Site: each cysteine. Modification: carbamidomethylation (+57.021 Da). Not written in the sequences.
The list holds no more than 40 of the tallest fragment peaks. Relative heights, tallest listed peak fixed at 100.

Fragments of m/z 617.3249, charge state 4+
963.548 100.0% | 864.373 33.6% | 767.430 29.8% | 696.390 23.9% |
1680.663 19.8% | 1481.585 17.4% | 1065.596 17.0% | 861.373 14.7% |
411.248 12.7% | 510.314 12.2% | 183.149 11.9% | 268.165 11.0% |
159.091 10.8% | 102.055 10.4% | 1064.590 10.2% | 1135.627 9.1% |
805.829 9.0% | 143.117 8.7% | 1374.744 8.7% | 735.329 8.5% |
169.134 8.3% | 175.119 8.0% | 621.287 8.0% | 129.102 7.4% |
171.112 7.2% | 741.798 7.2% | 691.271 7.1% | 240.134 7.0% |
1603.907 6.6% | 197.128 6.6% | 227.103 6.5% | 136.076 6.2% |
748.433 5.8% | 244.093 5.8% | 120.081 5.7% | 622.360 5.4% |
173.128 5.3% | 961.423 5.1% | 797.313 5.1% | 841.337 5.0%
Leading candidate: NEKYEAEPLGSLATPVAWVHVR (very strong, 99%)
Formula: C112H172N30O33
Theoretical neutral mass: 2465.2703 Da
Mass error: +0.1 ppm
From protein: GH13165p (Rsph4a, Q9W1D3)
Residues whose order the peaks leave open: N1-E2, K3-A6, L9-L12, P15-V16, H20-V21
Peaks accounted for: [(175.119, "y(1)"), (411.248, "y(3)"), (510.314, "y(4)"), (696.390, "y(5)"), (767.430, "y(6)"), (963.548, "y(8)"), (1064.590, "y(9)"), (1135.627, "y(10)"), (244.093, "b(2)"), (735.329, "b(6)"), (864.373, "b(7)"), (961.423, "b(8)"), (143.117, "int LG-CO"), (169.134, "int PV-CO"), (171.112, "int LG"), (197.128, "int PV"), (227.103, "int EP"), (268.165, "int PLG"), (102.055, "imm E"), (136.076, "imm Y"), (159.091, "imm W")]

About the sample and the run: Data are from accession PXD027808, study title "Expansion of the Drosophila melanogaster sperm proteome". Species sampled: Drosophila melanogaster. Sample details: strain: w1118; material: sperm from seminal vesicles; time: 7 days old; medium: cornmeal medium. Digestion: trypsin. Analysis was carried out on Q Exactive.